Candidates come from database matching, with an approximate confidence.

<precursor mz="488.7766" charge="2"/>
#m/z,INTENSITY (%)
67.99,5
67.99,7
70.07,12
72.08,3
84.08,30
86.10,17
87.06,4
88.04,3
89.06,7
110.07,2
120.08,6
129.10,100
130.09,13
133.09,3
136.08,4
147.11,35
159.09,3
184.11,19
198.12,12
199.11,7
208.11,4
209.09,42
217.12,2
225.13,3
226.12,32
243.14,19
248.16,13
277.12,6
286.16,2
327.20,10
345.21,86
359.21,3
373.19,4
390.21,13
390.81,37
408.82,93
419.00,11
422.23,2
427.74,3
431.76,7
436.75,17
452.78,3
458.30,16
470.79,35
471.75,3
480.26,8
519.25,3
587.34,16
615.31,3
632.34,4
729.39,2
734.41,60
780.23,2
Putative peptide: NKFEIPTK 99%
Calculated monoisotopic mass: 975.5389 Da
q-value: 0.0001
Source protein: Ribosome assembly factor MRT4 (MRT4, P33201)
Location: 167-174
Observed mass: 975.539 Da
Order taken from the database: none
Interpreted peaks: 147.11 -> y1 | 248.16 -> y2 | 345.21 -> y3 | 458.30 -> y4 | 587.34 -> y5 | 734.41 -> y6 | 431.76 -> y7 2+ | 243.14 -> b2 | 390.21 -> b3 | 519.25 -> b4 | 632.34 -> b5 | 729.39 -> b6 | 129.10 -> y1-H2O | 130.09 -> y1-NH3 | 327.20 -> y3-H2O | 225.13 -> b2-H2O | 226.12 -> b2-NH3 | 373.19 -> b3-NH3 | 615.31 -> b5-NH3 | 87.06 -> a1 | 480.26 -> precursor-NH3 2+ | 199.11 -> PT internal | 277.12 -> FE internal | 70.07 -> imm. P | 84.08 -> imm. K-NH3 | 86.10 -> imm. L/I | 120.08 -> imm. F

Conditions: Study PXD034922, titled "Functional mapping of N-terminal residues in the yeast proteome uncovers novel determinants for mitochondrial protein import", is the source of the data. The sample originates from Saccharomyces cerevisiae. The study tests whether N-terminal acetyltransferases NatA, NatB and NatC bind translating ribosomes that make specific sets of proteins, especially mitochondrial precursors for NatC. Protein A-tagged catalytic subunits (Ard1p, Nat3p, Mak3p) were immunoprecipitated by selective translating ribosome affinity purification, with an untagged strain as control. Co-purified proteins were identified by label-free LC-MS/MS in two independent experiments. Protein cleavage by trypsin. MS instrument: Q Exactive | fragmentation: HCD.